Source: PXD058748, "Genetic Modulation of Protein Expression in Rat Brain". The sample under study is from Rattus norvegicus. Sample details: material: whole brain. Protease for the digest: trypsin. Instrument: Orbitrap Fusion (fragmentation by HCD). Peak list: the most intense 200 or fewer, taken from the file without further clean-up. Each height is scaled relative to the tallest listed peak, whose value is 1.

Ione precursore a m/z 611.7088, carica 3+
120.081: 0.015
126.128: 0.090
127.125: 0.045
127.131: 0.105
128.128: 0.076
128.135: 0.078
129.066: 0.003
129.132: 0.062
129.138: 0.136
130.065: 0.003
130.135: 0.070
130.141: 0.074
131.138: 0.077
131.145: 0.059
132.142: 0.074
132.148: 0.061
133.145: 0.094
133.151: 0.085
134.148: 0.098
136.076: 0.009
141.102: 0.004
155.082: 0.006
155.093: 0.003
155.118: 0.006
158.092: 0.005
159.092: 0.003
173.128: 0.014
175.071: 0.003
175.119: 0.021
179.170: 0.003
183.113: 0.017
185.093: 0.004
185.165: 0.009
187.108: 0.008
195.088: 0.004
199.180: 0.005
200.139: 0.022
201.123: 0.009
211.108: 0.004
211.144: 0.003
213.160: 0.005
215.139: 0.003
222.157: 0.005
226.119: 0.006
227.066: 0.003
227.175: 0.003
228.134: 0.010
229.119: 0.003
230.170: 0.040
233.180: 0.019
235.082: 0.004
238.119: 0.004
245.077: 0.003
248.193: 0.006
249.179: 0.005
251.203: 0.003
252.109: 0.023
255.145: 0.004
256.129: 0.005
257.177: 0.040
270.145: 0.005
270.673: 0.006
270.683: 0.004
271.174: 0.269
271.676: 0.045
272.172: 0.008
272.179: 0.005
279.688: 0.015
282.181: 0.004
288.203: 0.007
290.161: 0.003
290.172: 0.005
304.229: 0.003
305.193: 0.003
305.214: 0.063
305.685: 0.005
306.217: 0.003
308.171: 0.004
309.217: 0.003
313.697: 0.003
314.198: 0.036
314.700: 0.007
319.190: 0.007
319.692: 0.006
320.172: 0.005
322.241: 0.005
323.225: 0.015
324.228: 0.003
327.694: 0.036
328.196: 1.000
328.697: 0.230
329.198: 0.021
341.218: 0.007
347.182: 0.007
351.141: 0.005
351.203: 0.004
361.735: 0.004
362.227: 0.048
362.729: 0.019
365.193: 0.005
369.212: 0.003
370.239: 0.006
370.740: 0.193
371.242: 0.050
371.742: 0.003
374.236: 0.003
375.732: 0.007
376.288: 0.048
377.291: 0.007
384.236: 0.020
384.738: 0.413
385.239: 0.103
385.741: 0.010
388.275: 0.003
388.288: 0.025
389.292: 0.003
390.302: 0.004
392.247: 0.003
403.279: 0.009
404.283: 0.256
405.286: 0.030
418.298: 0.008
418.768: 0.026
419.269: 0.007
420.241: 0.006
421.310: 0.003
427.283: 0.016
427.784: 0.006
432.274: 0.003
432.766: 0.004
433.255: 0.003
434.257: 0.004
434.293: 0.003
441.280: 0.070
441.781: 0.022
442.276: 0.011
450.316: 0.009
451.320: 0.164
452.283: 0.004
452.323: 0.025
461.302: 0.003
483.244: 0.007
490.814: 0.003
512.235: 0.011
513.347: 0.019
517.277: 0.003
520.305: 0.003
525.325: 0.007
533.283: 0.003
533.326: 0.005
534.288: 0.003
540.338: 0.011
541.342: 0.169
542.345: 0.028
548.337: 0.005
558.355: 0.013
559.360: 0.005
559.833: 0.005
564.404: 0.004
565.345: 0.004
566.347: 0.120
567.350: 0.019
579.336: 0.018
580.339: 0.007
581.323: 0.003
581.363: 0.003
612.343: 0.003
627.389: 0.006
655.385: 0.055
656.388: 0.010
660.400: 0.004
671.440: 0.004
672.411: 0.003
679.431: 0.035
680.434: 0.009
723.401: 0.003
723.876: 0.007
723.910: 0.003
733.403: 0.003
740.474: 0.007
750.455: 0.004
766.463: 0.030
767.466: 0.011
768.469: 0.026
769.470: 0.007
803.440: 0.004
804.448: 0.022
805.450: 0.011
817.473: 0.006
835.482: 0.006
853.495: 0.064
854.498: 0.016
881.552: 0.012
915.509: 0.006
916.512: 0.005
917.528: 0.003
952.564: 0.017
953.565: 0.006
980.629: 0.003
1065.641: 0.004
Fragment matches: y_1 = 451.320, y_2 = 566.347, y_3 = 679.431, y_4 = 766.463, y_5 = 853.495, y_6 = 952.564, y_7 = 1065.641, y_7²⁺ = 533.326, b_1 = 404.283, b_2 = 541.342, b_2²⁺ = 271.174, b_3 = 655.385, b_3²⁺ = 328.196, b_4 = 768.469, b_4²⁺ = 384.738, b_5 = 881.552, b_5²⁺ = 441.280, b_6 = 980.629, b_6²⁺ = 490.814, y_1-NH3 = 434.293, y_2-H2O = 548.337, y_5-H2O = 835.482, b_3-H2O²⁺ = 319.190, b_4-H2O = 750.455, b_4-H2O²⁺ = 375.732, b_5-H2O²⁺ = 432.274, b_5-NH3²⁺ = 432.766, b_7-H2O²⁺ = 525.325, a_1 = 376.288, a_2 = 513.347, a_3 = 627.389, a_4 = 740.474, internal SL-CO = 173.128, internal SS = 175.071, internal SL-H2O = 183.113, internal LV-CO = 185.165, internal VS = 187.108, internal LL-CO = 199.180, internal NL-CO = 200.139, internal SL = 201.123, internal LV = 213.160, internal LL = 227.175, internal NL = 228.134, internal LD = 229.119, internal HN = 252.109, internal NLL = 341.218, internal HNL = 365.193, whole tag = 305.214, tag reporter = 126.128, tag reporter = 127.125, tag reporter = 127.131, tag reporter = 128.128, tag reporter = 128.135, tag reporter = 129.132, tag reporter = 129.138, tag reporter = 130.135, tag reporter = 130.141, tag reporter = 131.138, tag reporter = 131.145, tag reporter = 132.142, tag reporter = 132.148, tag reporter = 133.145, tag reporter = 133.151, tag reporter = 134.148, b_2²⁺ iso1 = 271.676, b_2²⁺ iso2 = 272.179, whole tag iso1 = 306.217, b_3²⁺ iso1 = 328.697, b_3²⁺ iso2 = 329.198, a_1 iso1 = 377.291, b_4²⁺ iso1 = 385.239, b_4²⁺ iso2 = 385.741, b_1 iso1 = 405.286, b_5²⁺ iso1 = 441.781, y_1 iso1 = 452.323, b_2 iso1 = 542.345, y_2 iso1 = 567.350, b_3 iso1 = 656.388, y_3 iso1 = 680.434, y_4 iso1 = 767.466, b_4 iso1 = 769.470, y_5 iso1 = 854.498, y_6 iso1 = 953.565
Peptide: (+304.21)-VHNLLVSSLDK(+304.21) (prob. 99%)
PTMs: a TMTpro tag on the N-terminus and a TMTpro tag on K11
Calculated monoisotopic mass: 1832.1017 Da
Explained intensity: 81%
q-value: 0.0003
Order not shown by the fragments: none